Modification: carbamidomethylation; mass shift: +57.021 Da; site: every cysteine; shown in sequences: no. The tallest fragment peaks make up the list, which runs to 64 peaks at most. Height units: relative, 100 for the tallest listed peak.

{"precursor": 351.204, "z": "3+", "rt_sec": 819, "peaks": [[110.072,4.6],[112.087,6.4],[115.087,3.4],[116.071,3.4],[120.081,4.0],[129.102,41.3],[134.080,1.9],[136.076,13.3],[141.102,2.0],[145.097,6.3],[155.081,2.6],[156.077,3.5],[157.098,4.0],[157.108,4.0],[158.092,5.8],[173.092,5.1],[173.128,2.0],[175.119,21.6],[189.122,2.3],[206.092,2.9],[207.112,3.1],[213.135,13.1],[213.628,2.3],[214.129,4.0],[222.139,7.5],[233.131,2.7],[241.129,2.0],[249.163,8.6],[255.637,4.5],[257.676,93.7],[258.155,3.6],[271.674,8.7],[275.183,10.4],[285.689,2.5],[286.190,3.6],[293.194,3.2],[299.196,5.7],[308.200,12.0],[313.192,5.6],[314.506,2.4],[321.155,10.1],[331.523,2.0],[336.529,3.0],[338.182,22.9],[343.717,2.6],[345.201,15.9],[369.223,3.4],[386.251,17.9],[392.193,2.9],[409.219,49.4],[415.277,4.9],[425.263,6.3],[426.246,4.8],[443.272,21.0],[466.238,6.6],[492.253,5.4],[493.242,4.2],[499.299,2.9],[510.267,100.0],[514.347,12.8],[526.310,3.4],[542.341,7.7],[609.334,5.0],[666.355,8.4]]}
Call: RTKGVTAYR
Chance of being right: 0.99
Chemical formula: C45H78N16O13
Intensity explained: 69%
Taxon: Homo sapiens
Identified fragments:
mz,ion
112.087,R-NH3 immonium
129.102,internal GV-CO
136.076,Y immonium
145.097,internal TA-CO
155.081,internal TA-H2O
157.098,internal GV
157.108,y1-H2O
158.092,y1-NH3
173.092,internal TA
175.119,y1
213.135,b4-H2O++
213.628,b4-NH3++
222.139,b4++
241.129,b2-NH3
255.637,y4++
258.155,b2
271.674,b5++
313.192,b6-H2O++
321.155,y2-NH3
338.182,y2
345.201,p-H2O+++
369.223,b3-NH3
386.251,b3
392.193,y3-NH3
409.219,y3
415.277,a4
425.263,b4-H2O
426.246,b4-NH3
443.272,b4
492.253,y4-H2O
493.242,y4-NH3
510.267,y4
514.347,a5
542.341,b5
609.334,y5
666.355,y6

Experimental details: Sample origin: Homo sapiens. Sample conditions: strain: HCC1143; material: cells; extract: HLA class I bound peptides (immunoprecipitation); method: Q Exactive. Fragmented by HCD.